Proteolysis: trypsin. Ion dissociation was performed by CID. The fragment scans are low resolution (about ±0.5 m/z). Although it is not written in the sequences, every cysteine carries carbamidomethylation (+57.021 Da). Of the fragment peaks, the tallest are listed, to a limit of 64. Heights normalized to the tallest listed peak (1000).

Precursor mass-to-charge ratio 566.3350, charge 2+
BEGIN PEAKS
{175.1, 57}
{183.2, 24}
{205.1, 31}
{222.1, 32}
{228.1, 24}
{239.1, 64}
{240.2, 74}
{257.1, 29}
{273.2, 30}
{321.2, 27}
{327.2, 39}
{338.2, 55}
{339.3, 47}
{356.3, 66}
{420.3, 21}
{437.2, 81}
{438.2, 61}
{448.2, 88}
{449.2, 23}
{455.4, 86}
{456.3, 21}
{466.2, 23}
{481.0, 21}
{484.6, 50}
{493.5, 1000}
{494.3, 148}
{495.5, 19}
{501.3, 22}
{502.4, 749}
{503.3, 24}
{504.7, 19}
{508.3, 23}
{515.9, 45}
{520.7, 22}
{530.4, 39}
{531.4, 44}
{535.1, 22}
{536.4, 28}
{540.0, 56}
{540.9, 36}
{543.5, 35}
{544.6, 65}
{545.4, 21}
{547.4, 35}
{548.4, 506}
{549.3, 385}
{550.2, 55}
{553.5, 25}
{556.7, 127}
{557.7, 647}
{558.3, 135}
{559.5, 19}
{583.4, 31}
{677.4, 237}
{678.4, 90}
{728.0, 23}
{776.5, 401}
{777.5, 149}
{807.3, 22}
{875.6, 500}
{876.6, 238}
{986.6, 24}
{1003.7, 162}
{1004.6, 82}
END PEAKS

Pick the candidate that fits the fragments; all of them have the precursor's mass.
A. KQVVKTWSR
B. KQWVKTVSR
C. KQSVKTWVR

Option A.

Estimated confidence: 99%
Peak annotations:
- 175.1: y1 +R
- 448.2: y3 +WS
- 549.3: y4 +T
- 677.4: y5 +K
- 776.5: y6 +V
- 875.6: y7 +V
- 1003.7: y8 +Q
- 502.4: y8++
- 257.1: b2 +KQ
- 356.3: b3 +V
- 455.4: b4 +V
- 583.4: b5 +K
- 531.4: y4-H2O
- 986.6: y8-NH3
- 493.5: y8-H2O++
- 239.1: b2-H2O
- 240.2: b2-NH3
- 338.2: b3-H2O
- 437.2: b4-H2O
- 557.7: prec-H2O++
- 449.2: y3 iso1
- 456.3: b4 iso1
- 550.2: y4 iso1
- 678.4: y5 iso1
- 777.5: y6 iso1
- 876.6: y7 iso1
- 1004.6: y8 iso1